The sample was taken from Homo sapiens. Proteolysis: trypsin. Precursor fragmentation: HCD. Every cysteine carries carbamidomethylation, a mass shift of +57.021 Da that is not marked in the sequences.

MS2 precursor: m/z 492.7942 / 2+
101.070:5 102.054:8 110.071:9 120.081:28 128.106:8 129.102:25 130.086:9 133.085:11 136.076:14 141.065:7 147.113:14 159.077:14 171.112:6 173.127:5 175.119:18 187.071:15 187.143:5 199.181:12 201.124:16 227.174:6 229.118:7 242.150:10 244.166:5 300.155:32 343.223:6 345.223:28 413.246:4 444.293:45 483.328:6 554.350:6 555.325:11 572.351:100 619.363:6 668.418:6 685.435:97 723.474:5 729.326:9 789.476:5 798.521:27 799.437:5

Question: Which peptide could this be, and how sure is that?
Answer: ADILQVGLR
Reliability: very likely

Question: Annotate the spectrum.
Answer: 175.119 (y1), 345.223 (y3), 444.293 (y4), 572.351 (y5), 685.435 (y6), 343.223 (y6^2), 798.521 (y7), 187.071 (b2), 300.155 (b3), 555.325 (y5-NH3), 159.077 (a2), 171.112 (int GL), 199.181 (int IL-CO), 201.124 (int DI-CO), 227.174 (int IL), 229.118 (int DI), 242.150 (int LQ), 101.070 (imm Q)

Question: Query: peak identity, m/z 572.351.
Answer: m/z 572.351 is assigned as y5, that is, the last 5 residues (QVGLR), charge 1+.

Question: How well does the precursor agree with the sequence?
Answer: Theoretical m/z = 492.7955, thus error = -2.6 ppm.